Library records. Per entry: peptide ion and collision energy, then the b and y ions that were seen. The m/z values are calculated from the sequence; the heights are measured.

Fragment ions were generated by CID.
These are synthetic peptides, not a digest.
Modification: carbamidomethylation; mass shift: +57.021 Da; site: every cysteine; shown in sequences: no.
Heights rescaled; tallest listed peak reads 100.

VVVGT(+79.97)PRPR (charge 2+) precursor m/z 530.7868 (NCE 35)
    '175.12' '6' "y1"
    '199.14' '11' "b2"
    '263.17' '9' "y4^2+"
    '272.17' '46' "y2"
    '298.21' '6' "b3"
    '353.67' '1' "y5^2+"
    '355.23' '3' "b4"
    '382.18' '26' "y6^2+"
    '395.20' '2' "b7^2+"
    '428.27' '15' "y3"
    '431.72' '72' "y7^2+"
    '443.73' '8' "b8^2+"
    '481.25' '100' "y8^2+"
    '525.33' '61' "y4"
    '633.30' '2' "b6"
    '706.34' '5' "y5"
    '763.36' '22' "y6"
    '789.40' '43' "b7"
    '862.43' '19' "y7"
    '886.45' '4' "b8"
    '961.50' '1' "y8"

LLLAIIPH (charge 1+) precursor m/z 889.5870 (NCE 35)
    '253.13' '6' "y2"
    '340.26' '5' "b3"
    '366.21' '10' "y3"
    '411.30' '38' "b4"
    '479.30' '20' "y4"
    '524.38' '100' "b5"
    '550.33' '3' "y5"
    '637.46' '62' "b6"
    '663.42' '3' "y6"
    '734.52' '3' "b7"

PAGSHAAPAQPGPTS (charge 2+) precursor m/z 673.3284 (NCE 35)
    '304.15' '5' "y3"
    '361.17' '1' "y4"
    '458.22' '74' "y5"
    '521.25' '3' "b6"
    '521.76' '2' "b12^2+"
    '570.28' '1' "b13^2+"
    '586.28' '3' "y6"
    '592.28' '28' "b7"
    '620.81' '12' "b14^2+"
    '754.37' '28' "y8"
    '760.37' '5' "b9"
    '825.41' '3' "y9"
    '888.43' '100' "b10"
    '1042.51' '6' "b12"

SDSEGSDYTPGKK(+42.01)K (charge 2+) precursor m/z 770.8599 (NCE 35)
    '290.10' '1' "b3"
    '317.22' '12' "y2"
    '419.14' '2' "b4"
    '445.31' '2' "y3"
    '476.16' '5' "b5"
    '502.33' '5' "y4"
    '533.28' '2' "y9^2+"
    '561.79' '15' "y10^2+"
    '563.19' '2' "b6"
    '599.39' '100' "y5"
    '626.31' '8' "y11^2+"
    '669.83' '83' "y12^2+"
    '678.22' '13' "b7"
    '697.81' '2' "b13^2+"
    '700.44' '29' "y6"
    '727.34' '3' "y13^2+"
    '841.28' '6' "b8"
    '863.50' '41' "y7"
    '942.33' '21' "b9"
    '978.53' '16' "y8"
    '1065.56' '11' "y9"
    '1122.58' '23' "y10"
    '1224.50' '3' "b12"
    '1251.62' '2' "y11"
    '1338.65' '2' "y12"
    '1394.61' '6' "b13"

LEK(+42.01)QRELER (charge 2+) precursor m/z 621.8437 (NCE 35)
    '175.12' '3' "y1"
    '243.13' '4' "b2"
    '304.16' '4' "y2"
    '349.20' '3' "b5^2+"
    '413.24' '8' "b3"
    '413.72' '2' "b6^2+"
    '415.73' '1' "y6^2+"
    '417.25' '20' "y3"
    '470.27' '3' "b7^2+"
    '500.78' '100' "y7^2+"
    '534.79' '3' "b8^2+"
    '541.30' '1' "b4"
    '546.29' '12' "y4"
    '565.30' '5' "y8^2+"
    '697.40' '8' "b5"
    '702.39' '1' "y5"
    '826.44' '27' "b6"
    '939.53' '9' "b7"
    '1000.55' '1' "y7"
    '1068.57' '49' "b8"

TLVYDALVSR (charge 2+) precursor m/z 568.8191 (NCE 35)
    '215.14' '34' "b2"
    '262.15' '11' "y2"
    '314.21' '21' "b3"
    '361.22' '17' "y3"
    '461.75' '18' "y8^2+"
    '474.30' '14' "y4"
    '477.27' '7' "b4"
    '518.30' '4' "y9^2+"
    '545.34' '17' "y5"
    '592.30' '4' "b5"
    '660.37' '25' "y6"
    '663.33' '5' "b6"
    '776.42' '9' "b7"
    '823.43' '89' "y7"
    '875.49' '11' "b8"
    '922.50' '100' "y8"
    '962.52' '3' "b9"

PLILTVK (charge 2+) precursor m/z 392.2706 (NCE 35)
    '147.11' '5' "y1"
    '211.14' '34' "b2"
    '246.18' '2' "y2"
    '324.23' '9' "b3"
    '343.74' '2' "y6^2+"
    '347.23' '8' "y3"
    '437.31' '2' "b4"
    '460.31' '17' "y4"
    '538.36' '7' "b5"
    '573.40' '100' "y5"
    '637.43' '2' "b6"
    '686.48' '23' "y6"

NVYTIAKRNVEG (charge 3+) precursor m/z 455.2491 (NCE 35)
    '214.12' '8' "b2"
    '443.76' '22' "y8^2+"
    '494.28' '3' "y9^2+"
    '575.81' '100' "y10^2+"
    '625.35' '3' "y11^2+"
    '644.85' '1' "b11^2+"